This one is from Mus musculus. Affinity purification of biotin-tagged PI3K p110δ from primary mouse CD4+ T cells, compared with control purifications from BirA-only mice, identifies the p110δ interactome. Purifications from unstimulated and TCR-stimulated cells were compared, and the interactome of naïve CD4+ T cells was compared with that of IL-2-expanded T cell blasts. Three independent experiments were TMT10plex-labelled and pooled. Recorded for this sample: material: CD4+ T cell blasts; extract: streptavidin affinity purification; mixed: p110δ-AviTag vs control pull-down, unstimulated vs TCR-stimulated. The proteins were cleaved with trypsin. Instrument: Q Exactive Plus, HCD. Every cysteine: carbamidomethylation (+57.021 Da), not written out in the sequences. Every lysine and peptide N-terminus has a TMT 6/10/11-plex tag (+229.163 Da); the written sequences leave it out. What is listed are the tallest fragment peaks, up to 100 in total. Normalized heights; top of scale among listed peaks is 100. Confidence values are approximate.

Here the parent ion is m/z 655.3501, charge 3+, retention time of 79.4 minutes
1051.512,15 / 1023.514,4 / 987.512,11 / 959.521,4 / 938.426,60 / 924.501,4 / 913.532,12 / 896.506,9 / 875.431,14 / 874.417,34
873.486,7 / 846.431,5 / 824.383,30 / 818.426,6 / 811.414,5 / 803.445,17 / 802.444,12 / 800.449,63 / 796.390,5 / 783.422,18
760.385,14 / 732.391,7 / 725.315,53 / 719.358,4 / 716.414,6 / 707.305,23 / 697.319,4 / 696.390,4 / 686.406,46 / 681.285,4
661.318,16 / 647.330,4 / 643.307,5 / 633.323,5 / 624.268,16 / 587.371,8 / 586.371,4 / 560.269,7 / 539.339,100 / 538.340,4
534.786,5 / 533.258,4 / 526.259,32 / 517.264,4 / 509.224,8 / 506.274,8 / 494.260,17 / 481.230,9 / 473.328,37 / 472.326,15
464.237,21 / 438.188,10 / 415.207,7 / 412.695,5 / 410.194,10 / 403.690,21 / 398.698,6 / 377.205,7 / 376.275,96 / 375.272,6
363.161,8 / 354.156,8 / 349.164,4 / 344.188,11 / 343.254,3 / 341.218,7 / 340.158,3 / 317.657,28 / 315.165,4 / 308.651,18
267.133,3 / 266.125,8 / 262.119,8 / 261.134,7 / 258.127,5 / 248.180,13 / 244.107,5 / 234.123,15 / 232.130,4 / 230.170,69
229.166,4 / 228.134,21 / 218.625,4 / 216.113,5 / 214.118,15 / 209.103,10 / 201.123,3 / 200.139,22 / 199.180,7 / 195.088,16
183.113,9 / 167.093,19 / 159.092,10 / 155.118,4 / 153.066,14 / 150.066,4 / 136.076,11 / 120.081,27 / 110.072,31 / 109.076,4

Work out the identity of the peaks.
y1 +K	376.275
y2 +Y	539.339
y3 +F	686.406
y4 +N	800.449
y5 +L	913.532
b1 +M[Oxidation]	377.205
b2 +S	464.237
b3 +C	624.268
b4 +T	725.315
b5 +V	824.383
b6 +N	938.426
b7 +L	1051.512
y4-NH3	783.422
y5-NH3	896.506
b3-CH4SO	560.269
b4-CH4SO	661.318
b4-H2O	707.305
b5-CH4SO	760.385
b7-CH4SO	987.512
a4	697.319
a5	796.390
a7	1023.514
internal TV-H2O	183.113
internal NL-CO	200.139
internal TV	201.123
internal VN	214.118
internal NL	228.134
internal NF-CO	234.123
internal NF	262.119
internal TVN	315.165
internal NLL	341.218
imm. F	120.081
imm. Y	136.076
cleaved tag	230.170

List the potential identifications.
M[Oxidation]SCTVNLLNFYK
Match probability: 0.99

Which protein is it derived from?
Dedicator of cytokinesis protein 2 (Dock2, Q8C3J5), residues 1200 to 1211.

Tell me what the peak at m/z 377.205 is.
m/z 377.205: b1, the first residue (M), charge 1+.

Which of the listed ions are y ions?
y1, y2, y3, y4 and y5.